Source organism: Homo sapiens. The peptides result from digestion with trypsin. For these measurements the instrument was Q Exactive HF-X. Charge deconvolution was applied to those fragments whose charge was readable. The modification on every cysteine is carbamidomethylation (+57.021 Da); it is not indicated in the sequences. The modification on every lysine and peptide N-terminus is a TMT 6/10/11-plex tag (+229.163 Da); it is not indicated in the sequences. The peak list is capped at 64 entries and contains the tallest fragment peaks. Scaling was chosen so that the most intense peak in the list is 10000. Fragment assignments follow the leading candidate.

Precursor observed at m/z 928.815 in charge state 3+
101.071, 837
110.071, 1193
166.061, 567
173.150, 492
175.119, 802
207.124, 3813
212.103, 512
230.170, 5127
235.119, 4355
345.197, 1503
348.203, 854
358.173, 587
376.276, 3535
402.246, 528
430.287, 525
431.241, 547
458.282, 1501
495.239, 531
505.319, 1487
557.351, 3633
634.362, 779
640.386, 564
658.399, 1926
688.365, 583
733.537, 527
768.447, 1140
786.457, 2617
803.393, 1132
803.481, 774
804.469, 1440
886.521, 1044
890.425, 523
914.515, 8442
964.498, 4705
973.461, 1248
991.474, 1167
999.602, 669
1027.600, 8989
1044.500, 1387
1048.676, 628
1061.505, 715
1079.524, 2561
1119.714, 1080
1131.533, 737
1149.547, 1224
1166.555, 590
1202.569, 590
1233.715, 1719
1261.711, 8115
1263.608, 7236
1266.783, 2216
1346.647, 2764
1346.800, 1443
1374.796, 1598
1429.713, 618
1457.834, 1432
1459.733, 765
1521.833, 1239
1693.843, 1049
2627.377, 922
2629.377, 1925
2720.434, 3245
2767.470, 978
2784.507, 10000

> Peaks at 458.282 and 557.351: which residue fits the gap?
The observed gap, 99.069, agrees with the residue mass of valine (V), 99.068.

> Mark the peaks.
376.28 = y1 +K, 505.32 = y2 +E, 634.36 = y3 +E, 804.47 = y5 +GL, 964.50 = y6 +C, 1079.52 = y7 +N[Deamidated], 1166.56 = y8 +S, 1263.61 = y9 +P, 345.20 = b1 +D, 458.28 = b2 +L, 557.35 = b3 +V, 658.40 = b4 +T, 786.46 = b5 +Q, 914.52 = b6 +Q, 1027.60 = b7 +L, 1261.71 = b9 +PH, 1374.80 = b10 +L, 1521.83 = b11 +M[Oxidation], 1061.51 = y7-18, 1346.65 = y10-64, 1459.73 = y11-64, 1693.84 = y13-64, 991.47 = y15-17^2, 640.39 = b4-18, 768.45 = b5-18, 1457.83 = b11-64, 430.29 = a2, 886.52 = a6, 999.60 = a7, 1233.72 = a9, 1346.80 = a10, 207.12 = internal PH-28, 235.12 = internal PH, 348.20 = internal LPH, 358.17 = internal TQQ, 495.24 = internal PHLM[Oxidation], 101.07 = immonium Q, 110.07 = immonium H, 230.17 = intact tag

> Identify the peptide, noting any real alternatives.
DLVTQQLPHLM[Oxidation]PSN[Deamidated]CGLEEK (confidence 0.99)